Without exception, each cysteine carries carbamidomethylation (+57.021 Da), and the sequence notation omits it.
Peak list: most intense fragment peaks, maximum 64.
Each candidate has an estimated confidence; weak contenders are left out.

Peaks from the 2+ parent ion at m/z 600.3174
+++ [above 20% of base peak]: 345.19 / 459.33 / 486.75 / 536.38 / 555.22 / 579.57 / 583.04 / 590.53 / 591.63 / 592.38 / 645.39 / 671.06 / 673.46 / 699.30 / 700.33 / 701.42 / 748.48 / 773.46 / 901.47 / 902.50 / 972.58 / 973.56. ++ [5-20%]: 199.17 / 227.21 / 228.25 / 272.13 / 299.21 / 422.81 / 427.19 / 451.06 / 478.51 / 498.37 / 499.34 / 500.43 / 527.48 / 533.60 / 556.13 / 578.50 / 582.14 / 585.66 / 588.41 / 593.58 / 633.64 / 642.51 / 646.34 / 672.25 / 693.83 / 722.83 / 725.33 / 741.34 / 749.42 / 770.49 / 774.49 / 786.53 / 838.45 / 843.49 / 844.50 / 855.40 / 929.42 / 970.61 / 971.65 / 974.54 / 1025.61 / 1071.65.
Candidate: GAVAQQWNGLR
Confidence: very strong
Modified residues: none
Molecular formula: C52H82N18O15
Monoisotopic mass: 1198.6207 Da
Precursor mass error: -0.4 ppm
Backbone bonds with an ion: 8 of 10
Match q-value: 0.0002
Species: Chlamydomonas reinhardtii
Order not shown by the fragments: G1-A2, G9-L10
Fragment ions:
ion	m/z
y3	345.19
y4	459.33
y5	645.39
y6	773.46
y7	901.47
y8	972.58
y8++	486.75
y9	1071.65
y9++	536.38
b3	228.25
b4	299.21
b5	427.19
b6	555.22
b7	741.34
b8	855.40
b10	1025.61
b8-NH3	838.45
precursor-H2O++	591.63
b6 isotope	556.13
y5 isotope	646.34
y6 isotope	774.49
y7 isotope	902.50
y8 isotope	973.56

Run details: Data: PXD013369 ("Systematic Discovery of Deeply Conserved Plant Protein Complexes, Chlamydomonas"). The sample was obtained from Chlamydomonas reinhardtii. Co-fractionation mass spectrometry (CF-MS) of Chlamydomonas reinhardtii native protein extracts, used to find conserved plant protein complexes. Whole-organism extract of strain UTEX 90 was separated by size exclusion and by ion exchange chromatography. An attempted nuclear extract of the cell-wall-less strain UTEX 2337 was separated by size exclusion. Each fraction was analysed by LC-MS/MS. Experimental condition: run type: fraction series; strain: UTEX 2337 (cell wall-less); material: whole cells; extract: nuclear extract (CelLytic PN kit); method: size exclusion fractionation (BioSep-SEC-s4000), Orbitrap Fusion; fraction: 27. Enzyme: trypsin. Fragment tolerance: 0.5 m/z.